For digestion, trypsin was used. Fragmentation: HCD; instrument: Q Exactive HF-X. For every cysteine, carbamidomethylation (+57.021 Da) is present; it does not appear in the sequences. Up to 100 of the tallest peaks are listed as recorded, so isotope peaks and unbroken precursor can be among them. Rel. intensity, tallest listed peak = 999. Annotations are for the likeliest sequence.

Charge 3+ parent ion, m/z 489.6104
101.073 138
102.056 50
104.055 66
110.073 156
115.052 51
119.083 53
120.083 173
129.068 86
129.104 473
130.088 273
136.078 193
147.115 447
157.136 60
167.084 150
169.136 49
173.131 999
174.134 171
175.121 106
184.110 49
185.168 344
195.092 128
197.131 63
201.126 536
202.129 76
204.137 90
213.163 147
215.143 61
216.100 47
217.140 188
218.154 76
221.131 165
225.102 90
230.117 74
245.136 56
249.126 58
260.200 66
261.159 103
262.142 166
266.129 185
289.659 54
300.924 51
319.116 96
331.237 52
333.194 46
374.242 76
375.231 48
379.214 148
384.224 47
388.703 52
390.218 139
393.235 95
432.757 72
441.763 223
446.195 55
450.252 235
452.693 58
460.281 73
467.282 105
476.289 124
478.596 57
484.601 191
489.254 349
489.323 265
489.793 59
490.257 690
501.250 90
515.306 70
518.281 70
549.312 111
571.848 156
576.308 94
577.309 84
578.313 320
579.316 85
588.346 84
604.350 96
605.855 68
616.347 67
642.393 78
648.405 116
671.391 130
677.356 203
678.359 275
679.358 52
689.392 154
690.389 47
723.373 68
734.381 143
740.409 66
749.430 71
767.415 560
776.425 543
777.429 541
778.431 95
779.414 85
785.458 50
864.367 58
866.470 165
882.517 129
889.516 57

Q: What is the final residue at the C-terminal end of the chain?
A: Lysine [K].

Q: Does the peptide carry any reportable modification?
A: No reportable modification.

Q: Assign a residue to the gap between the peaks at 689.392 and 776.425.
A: They sit 87.033 apart, and that matches serine (S) (residue mass 87.032).

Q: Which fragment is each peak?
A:
m/z 147.115: y1
m/z 218.154: y2
m/z 331.237: y3
m/z 460.281: y4
m/z 588.346: y5
m/z 689.392: y6
m/z 776.425: y7
m/z 889.516: y8
m/z 195.092: b2
m/z 266.129: b3
m/z 379.214: b4
m/z 450.252: b5
m/z 578.313: b6
m/z 289.659: b6^2
m/z 129.104: y1-H2O
m/z 130.088: y1-NH3
m/z 201.126: y2-NH3
m/z 446.195: int STQE
m/z 101.073: immonium Q
m/z 102.056: immonium E
m/z 110.073: immonium H
m/z 202.129: y2-NH3 isotope
m/z 579.316: b6 isotope
m/z 690.389: y6 isotope
m/z 777.429: y7 isotope
m/z 778.431: y7 2nd isotope

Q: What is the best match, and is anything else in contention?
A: GHAIAQLSTQEIAK (confident, 99%)